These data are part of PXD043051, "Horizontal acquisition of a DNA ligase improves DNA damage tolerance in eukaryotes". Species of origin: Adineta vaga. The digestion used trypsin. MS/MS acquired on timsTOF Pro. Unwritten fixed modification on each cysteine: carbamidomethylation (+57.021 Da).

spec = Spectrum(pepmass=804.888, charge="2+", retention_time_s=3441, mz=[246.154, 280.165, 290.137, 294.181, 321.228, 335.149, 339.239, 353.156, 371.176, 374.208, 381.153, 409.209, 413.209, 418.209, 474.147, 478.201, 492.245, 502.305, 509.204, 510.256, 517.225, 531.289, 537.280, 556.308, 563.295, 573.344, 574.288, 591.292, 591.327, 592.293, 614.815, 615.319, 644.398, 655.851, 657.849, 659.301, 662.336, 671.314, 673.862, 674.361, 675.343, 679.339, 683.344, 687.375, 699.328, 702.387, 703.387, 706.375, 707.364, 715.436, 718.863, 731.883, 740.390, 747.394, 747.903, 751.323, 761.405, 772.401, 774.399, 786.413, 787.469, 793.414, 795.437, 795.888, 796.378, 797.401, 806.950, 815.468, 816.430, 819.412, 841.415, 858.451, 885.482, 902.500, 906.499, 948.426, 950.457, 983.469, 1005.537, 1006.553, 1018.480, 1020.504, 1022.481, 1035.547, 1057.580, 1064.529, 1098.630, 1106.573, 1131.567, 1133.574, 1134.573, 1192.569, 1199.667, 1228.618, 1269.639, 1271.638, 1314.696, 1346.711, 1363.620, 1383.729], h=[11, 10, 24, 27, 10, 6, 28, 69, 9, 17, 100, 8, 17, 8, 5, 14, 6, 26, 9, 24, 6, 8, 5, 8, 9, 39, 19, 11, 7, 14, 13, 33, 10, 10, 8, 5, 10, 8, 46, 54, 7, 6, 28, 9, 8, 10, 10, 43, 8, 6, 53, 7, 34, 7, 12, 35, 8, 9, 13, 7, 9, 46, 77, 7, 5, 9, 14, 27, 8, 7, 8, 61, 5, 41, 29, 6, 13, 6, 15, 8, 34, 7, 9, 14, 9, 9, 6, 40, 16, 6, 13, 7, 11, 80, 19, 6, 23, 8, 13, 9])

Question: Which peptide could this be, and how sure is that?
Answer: GDAHPICPVMLGDAR
Match probability: 0.99

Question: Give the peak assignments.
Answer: [(246.154, "y2"), (353.156, "a4"), (371.176, "internal PIC"), (381.153, "b4"), (418.209, "y4"), (478.201, "b5"), (531.289, "y5"), (563.295, "a6"), (591.292, "b6"), (614.815, "y11++"), (662.336, "y6"), (683.344, "y12++"), (718.863, "y13++"), (751.323, "b7"), (761.405, "y7"), (795.888, "precursor-H2O++"), (796.378, "precursor-NH3++"), (841.415, "y8-NH3"), (858.451, "y8"), (1018.480, "y9"), (1131.567, "y10"), (1228.618, "y11"), (1363.620, "b13")]

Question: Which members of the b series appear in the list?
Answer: b4, b5, b6, b7 and b13.

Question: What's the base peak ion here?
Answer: m/z 381.153, ion b4, the first 4 residues (GDAH), charge 1+.